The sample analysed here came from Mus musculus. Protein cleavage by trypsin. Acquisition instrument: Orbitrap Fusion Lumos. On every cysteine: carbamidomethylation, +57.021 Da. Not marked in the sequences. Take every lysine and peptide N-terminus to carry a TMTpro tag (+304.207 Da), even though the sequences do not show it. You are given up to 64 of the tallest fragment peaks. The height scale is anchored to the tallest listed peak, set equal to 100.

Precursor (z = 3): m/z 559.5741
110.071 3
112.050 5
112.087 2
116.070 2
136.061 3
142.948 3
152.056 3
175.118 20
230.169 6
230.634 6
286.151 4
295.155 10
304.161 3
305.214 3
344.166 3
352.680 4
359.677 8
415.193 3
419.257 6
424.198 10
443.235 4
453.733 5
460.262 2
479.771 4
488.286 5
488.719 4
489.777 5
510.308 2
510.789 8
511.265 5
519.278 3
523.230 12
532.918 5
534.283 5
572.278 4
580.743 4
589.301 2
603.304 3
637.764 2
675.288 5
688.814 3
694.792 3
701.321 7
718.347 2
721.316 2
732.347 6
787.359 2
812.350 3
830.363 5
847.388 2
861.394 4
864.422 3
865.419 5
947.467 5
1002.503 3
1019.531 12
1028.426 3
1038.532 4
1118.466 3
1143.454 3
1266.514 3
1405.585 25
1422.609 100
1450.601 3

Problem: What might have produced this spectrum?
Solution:
1. NDS(ph)EEEERER | confident, 99%

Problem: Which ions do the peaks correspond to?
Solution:
175.118	y1
523.230	y8-H3PO4++
424.198	y6++
295.155	y4++
359.677	y5++
701.321	y5-NH3
230.634	y3++
732.347	b4-H3PO4
419.257	b1
534.283	b2
830.363	y6-NH3
572.278	y4-NH3
443.235	y3-NH3
580.743	y9-H3PO4++
286.151	y2-H2O
861.394	b5-H3PO4
488.719	y7++
304.161	y2
603.304	b3-H3PO4
305.214	intact tag
415.193	y6-H2O++
460.262	y3
112.087	immonium R-NH3
847.388	y6
718.347	y5
589.301	y4

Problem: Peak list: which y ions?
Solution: y1, y2, y3, y4, y5, y6 and y7.

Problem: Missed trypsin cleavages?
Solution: Total missed: 1 (after R8).

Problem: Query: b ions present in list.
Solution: b1 and b2.